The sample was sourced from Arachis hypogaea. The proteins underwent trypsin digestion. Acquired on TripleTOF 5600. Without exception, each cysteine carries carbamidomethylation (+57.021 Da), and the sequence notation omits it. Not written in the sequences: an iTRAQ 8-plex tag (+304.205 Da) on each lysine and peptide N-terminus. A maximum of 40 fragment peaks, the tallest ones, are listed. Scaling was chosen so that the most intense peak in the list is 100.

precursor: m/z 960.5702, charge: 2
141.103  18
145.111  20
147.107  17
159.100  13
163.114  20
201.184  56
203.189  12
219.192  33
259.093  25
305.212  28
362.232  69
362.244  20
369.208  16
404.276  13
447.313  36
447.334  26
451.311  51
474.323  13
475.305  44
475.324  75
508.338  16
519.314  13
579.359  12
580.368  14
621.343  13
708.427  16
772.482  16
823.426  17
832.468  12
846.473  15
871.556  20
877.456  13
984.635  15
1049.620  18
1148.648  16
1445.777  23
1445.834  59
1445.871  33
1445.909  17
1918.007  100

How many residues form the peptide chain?
13 amino acid residues.

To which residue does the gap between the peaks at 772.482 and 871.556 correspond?
Gap of 99.074 observed, consistent with residue mass 99.068 for valine (V).

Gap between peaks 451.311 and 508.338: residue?
Taking the difference yields 57.027, in agreement with glycine (G), residue mass 57.021.

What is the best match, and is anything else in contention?
GIPSLVLLDEAGK
Probability: 99%

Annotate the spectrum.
[(475.324, "b_2"), (362.232, "b_1"), (1445.834, "y_11"), (451.311, "y_1"), (305.212, "tag ion"), (871.556, "b_6"), (1049.620, "y_7"), (508.338, "y_2"), (708.427, "y_4"), (772.482, "b_5"), (984.635, "b_7")]

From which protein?
protein-disulfide reductase (Ahy_B03g062769, A0A444ZVS4), residues 117 to 129; it is shared, with other genes numbering 2.

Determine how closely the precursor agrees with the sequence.
The error is -15.3 ppm relative to the theoretical m/z of 960.5849.

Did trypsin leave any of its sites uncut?
None present.